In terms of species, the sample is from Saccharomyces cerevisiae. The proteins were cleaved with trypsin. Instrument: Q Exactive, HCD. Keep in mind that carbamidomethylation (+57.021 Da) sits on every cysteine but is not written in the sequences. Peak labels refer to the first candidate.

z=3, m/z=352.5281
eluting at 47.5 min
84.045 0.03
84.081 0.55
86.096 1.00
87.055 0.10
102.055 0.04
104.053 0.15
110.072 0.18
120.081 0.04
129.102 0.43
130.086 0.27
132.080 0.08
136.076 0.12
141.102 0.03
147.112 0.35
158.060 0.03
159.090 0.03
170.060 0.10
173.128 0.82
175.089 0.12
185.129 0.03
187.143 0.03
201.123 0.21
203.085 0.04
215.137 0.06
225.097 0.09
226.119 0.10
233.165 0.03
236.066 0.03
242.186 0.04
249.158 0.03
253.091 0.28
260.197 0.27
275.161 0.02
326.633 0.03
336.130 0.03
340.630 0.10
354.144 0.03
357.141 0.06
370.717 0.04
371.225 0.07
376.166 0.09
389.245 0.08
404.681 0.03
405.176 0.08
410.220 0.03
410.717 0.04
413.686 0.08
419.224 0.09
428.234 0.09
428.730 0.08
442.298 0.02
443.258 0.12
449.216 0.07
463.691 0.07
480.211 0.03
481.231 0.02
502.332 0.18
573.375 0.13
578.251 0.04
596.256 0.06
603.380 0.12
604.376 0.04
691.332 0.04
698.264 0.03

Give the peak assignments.
m/z 147.112: y1 +K
m/z 260.197: y2 +L
m/z 389.245: y3 +E
m/z 502.332: y4 +L
m/z 603.380: y5 +T
m/z 370.717: y6^2 +H
m/z 428.234: y7^2 +D
m/z 201.123: b2 +SL
m/z 129.102: y1-H2O
m/z 130.086: y1-NH3
m/z 242.186: y2-H2O
m/z 371.225: y3-H2O
m/z 419.224: y7-H2O^2
m/z 173.128: a2
m/z 187.143: internal-TL-CO
m/z 215.137: internal-TL
m/z 225.097: internal-DH-CO
m/z 253.091: internal-DH
m/z 336.130: internal-DHT-H2O
m/z 354.144: internal-DHT
m/z 84.045: immonium E-H2O
m/z 84.081: immonium K-NH3
m/z 86.096: immonium L/I
m/z 102.055: immonium E
m/z 110.072: immonium H

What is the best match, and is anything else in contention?
SLDHTLELK - 99%

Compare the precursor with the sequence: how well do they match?
Calculation gives m/z 352.5292, hence an error of -3.2 ppm.